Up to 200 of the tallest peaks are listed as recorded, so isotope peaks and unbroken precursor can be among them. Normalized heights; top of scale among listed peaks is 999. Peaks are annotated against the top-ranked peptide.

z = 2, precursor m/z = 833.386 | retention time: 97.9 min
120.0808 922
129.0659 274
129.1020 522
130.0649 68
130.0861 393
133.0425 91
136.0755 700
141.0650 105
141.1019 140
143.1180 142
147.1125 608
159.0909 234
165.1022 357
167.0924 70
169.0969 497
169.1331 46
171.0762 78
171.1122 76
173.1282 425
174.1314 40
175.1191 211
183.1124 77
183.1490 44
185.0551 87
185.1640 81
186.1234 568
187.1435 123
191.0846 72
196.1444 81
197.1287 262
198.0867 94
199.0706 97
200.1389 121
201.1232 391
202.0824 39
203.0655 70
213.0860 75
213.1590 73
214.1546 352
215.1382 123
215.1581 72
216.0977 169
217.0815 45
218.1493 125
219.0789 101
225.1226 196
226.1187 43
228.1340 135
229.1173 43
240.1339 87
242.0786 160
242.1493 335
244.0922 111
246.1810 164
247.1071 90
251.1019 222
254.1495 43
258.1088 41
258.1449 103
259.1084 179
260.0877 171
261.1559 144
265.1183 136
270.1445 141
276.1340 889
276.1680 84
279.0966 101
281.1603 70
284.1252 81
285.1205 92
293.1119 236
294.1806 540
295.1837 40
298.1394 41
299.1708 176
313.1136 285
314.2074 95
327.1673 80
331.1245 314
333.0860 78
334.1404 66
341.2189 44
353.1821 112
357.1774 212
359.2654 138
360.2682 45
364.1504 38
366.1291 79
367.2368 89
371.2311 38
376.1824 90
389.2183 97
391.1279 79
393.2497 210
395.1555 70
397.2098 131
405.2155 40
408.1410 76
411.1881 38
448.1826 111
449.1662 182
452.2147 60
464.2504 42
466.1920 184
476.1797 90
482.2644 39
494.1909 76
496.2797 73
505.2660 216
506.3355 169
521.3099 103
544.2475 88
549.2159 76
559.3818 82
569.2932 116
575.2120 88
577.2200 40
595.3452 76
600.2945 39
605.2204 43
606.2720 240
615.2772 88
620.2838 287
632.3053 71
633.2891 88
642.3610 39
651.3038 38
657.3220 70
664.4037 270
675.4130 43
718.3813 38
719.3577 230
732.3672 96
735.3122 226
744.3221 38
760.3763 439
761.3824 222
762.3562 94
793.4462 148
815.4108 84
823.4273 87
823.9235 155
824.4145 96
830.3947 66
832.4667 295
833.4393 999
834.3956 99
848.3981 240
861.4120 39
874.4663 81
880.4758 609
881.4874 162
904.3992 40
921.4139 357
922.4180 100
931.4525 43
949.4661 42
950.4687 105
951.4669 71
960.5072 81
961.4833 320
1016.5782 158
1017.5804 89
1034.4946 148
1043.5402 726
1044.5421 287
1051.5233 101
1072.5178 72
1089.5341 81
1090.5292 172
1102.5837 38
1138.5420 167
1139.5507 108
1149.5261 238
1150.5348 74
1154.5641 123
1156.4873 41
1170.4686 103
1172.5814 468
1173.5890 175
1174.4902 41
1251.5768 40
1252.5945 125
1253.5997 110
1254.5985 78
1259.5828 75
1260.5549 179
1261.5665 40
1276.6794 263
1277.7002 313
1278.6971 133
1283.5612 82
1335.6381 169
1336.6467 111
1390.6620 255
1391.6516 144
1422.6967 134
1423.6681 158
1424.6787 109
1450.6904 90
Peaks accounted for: 120.08 [immonium F] | 129.07 [b2] | 129.10 [y1-H2O] | 130.09 [y1-NH3] | 136.08 [immonium Y] | 147.11 [y1] | 198.09 [b3-H2O] | 216.10 [b3] | 242.08 [int GSD-H2O] | 260.09 [int GSD] | 276.17 [y2-H2O] | 294.18 [y2] | 295.18 [y2 isotope] | 313.11 [b4-H2O] | 314.21 [int TLV] | 331.12 [b4] | 366.13 [int SDY] | 371.23 [int GTLV] | 393.25 [y3] | 408.14 [int DYE] | 466.19 [a5] | 476.18 [b5-H2O] | 494.19 [b5] | 506.34 [y4] | 605.22 [b6-H2O] | 664.40 [y6] | 793.45 [y7] | 880.48 [y8] | 1043.54 [y9] | 1044.54 [y9 isotope] | 1154.56 [y10-H2O] | 1172.58 [y10] | 1173.59 [y10 isotope] | 1335.64 [y11] | 1336.65 [y11 isotope]
Possible identities:
#1 AGSDYEYSEGTLVFK	99%
PTMs: none | Elemental formula: C75H108N16O27 | Monoisotopic mass: 1664.7570 Da | Measured neutral mass: 1664.757 Da

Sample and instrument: The material is from Mus musculus. Cleaved with trypsin. Run on Q Exactive Plus, fragmented with HCD.